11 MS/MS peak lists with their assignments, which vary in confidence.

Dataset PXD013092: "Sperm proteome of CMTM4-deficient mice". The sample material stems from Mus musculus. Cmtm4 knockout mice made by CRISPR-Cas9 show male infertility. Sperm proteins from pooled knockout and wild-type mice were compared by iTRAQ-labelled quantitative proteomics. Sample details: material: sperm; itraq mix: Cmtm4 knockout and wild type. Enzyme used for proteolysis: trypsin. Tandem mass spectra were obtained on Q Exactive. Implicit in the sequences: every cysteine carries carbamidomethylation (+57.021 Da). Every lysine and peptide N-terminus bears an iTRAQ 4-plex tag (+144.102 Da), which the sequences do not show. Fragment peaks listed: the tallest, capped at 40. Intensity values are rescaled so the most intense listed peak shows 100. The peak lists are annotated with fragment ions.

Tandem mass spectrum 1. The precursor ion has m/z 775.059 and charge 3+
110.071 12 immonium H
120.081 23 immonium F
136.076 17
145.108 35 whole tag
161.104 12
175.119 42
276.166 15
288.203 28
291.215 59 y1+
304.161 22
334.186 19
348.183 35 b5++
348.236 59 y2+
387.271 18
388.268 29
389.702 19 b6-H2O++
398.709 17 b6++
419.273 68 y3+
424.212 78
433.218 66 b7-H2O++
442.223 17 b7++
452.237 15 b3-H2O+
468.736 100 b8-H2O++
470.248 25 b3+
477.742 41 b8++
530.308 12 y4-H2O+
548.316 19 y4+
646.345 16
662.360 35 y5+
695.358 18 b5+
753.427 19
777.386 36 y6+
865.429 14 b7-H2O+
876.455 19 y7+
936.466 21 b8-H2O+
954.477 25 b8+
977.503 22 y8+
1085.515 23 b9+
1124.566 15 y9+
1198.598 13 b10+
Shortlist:
  THSPQTSAMLFTVDNEAGK at M+1	99%
Calculated monoisotopic mass: 2321.1565 Da; Taxon: Mus musculus

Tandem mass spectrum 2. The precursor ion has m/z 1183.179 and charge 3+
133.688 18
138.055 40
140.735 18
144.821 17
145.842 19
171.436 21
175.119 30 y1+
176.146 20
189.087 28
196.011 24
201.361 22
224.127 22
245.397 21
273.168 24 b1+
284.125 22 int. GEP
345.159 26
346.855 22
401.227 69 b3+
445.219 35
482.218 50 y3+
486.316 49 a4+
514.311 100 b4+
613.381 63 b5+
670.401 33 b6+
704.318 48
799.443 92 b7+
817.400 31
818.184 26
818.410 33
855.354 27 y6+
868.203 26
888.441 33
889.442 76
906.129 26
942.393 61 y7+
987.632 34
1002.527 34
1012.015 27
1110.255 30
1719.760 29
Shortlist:
  QAGLVGEPDPEGSSPGTSESWNYDSNCVFCR at M+1	85%
  QAGLVGEPDPEGSSPGTSESWN(+0.98)YDSNCVFCR	5%
A deamidated peptide is hard to tell from a heavier isotope of the unmodified one.
Calculated monoisotopic mass: 3545.5222 Da; Taxon: Mus musculus

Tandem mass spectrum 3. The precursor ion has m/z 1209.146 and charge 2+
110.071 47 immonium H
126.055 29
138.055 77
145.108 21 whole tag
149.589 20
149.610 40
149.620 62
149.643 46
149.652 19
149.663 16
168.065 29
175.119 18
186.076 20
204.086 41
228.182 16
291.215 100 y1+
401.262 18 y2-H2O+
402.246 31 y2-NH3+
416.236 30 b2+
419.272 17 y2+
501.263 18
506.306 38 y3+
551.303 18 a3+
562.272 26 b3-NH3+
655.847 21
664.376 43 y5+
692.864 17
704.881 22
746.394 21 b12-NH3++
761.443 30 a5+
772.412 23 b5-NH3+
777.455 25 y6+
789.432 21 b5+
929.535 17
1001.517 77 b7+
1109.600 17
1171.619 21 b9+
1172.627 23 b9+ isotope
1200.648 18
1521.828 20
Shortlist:
  RDYPLPDVAHVTMLSASQK at M+1	99%
Calculated monoisotopic mass: 2415.2824 Da; Taxon: Mus musculus

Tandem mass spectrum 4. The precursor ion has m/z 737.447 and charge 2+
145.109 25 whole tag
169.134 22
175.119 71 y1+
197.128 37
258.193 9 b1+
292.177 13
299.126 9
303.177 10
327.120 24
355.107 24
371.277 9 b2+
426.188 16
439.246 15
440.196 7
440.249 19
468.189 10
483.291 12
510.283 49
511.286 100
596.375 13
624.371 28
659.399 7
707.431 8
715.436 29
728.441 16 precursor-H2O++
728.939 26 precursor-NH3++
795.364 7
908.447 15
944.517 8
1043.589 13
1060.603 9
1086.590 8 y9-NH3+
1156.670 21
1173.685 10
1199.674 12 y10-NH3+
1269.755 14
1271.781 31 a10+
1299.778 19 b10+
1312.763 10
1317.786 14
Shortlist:
  ILVTLLHTLER plus a sodium ion in place of a proton (+21.982 Da), site not determined	30%

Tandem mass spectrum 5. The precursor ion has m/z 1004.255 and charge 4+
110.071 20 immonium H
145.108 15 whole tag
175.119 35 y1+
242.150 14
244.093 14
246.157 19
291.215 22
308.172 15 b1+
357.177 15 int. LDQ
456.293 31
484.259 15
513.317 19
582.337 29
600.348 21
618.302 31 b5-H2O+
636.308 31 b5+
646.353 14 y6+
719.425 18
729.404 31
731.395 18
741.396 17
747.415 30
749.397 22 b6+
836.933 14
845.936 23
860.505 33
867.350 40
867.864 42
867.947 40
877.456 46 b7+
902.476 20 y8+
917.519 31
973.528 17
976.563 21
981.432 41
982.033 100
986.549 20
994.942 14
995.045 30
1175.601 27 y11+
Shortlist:
  YSPGSLQILDQLQLPEHCHYEALSSVQQASEAIR at M+2	55%

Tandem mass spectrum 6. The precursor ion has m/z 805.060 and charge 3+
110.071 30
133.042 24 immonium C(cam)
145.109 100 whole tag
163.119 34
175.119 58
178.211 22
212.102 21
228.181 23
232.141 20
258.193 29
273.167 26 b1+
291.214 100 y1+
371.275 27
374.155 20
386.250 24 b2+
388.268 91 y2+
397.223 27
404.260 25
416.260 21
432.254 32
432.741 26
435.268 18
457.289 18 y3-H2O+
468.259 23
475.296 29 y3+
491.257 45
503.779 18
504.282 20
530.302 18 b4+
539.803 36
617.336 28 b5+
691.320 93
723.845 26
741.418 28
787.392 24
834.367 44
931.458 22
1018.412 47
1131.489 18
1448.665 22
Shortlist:
  QISGSSTGCLSSPNASMQSPK at M+1	55%
  QISGSSTGCLSSPN(+0.98)ASMQSPK	25%
  QISGSSTGCLSSPNASMQ(+0.98)SPK	10%
A deamidated peptide is hard to tell from a heavier isotope of the unmodified one.
Taxon: Mus musculus

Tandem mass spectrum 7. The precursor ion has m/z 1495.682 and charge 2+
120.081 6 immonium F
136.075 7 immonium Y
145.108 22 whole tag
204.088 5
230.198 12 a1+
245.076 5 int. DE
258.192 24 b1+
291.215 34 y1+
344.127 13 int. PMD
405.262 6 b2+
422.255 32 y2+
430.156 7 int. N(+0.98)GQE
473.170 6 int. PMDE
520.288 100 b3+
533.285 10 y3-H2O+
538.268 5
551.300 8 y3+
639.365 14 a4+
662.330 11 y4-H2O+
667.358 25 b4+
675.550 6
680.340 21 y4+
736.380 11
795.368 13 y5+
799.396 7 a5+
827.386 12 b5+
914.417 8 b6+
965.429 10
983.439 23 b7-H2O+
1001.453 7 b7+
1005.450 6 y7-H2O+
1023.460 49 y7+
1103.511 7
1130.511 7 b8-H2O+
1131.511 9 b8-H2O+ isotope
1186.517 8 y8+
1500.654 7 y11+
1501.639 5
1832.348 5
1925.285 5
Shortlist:
  IFDFCSSFLLN(+0.98)GQEYPMDEEMK at M+1	85%
Calculated monoisotopic mass: 2988.3475 Da; Taxon: Mus musculus

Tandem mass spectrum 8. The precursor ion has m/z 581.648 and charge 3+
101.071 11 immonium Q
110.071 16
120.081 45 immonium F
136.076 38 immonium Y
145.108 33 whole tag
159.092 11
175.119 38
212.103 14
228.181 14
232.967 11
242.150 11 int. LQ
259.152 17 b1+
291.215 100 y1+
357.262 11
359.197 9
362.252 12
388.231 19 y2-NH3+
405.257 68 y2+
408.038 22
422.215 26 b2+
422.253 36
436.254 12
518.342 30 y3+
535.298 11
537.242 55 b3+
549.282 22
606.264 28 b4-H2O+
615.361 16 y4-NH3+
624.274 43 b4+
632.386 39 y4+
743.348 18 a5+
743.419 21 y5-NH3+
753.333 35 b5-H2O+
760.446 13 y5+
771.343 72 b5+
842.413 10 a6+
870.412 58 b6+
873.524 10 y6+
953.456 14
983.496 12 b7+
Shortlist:
  NYN(+0.98)SFVLQNLNK	99%
Calculated monoisotopic mass: 1741.9243 Da; Taxon: Mus musculus

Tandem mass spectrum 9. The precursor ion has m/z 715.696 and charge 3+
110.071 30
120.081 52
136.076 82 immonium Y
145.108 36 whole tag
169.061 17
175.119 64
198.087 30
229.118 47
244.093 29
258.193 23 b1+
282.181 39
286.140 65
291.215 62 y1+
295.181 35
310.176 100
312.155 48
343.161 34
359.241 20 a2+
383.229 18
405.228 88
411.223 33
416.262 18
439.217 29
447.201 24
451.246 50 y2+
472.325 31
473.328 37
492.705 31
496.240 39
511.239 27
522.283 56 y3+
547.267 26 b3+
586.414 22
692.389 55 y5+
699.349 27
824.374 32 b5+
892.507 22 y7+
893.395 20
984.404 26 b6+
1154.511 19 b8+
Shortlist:
  LECYNCLGVSLGIACK	99%
Calculated monoisotopic mass: 2144.0672 Da; Taxon: Mus musculus

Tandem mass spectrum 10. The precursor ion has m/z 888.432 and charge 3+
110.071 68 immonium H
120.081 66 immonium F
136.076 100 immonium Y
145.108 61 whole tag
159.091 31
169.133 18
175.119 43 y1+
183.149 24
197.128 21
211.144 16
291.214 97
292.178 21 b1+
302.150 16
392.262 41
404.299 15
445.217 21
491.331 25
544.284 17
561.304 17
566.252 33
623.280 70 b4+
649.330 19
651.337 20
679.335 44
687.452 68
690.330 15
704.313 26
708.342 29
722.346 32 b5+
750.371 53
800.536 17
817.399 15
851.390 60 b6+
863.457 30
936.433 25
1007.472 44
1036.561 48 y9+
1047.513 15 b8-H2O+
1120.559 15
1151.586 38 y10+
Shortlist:
  FDTDVELTYFHN(+0.98)GGILNYMIR	90%
Calculated monoisotopic mass: 2662.2859 Da; Taxon: Mus musculus

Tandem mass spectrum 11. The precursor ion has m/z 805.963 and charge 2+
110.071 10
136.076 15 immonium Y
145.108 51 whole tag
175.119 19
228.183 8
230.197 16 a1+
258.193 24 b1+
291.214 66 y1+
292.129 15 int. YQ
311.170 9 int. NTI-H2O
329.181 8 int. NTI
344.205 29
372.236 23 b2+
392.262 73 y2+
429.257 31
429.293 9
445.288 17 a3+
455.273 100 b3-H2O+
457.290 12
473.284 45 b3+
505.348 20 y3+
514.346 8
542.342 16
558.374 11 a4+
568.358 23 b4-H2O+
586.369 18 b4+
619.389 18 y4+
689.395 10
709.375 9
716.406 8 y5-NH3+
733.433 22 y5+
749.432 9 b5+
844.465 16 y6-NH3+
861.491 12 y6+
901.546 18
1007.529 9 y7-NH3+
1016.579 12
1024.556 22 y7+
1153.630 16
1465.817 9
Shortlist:
  LNTIYQNNLTK at M+1	99%
Calculated monoisotopic mass: 1608.9079 Da; Taxon: Mus musculus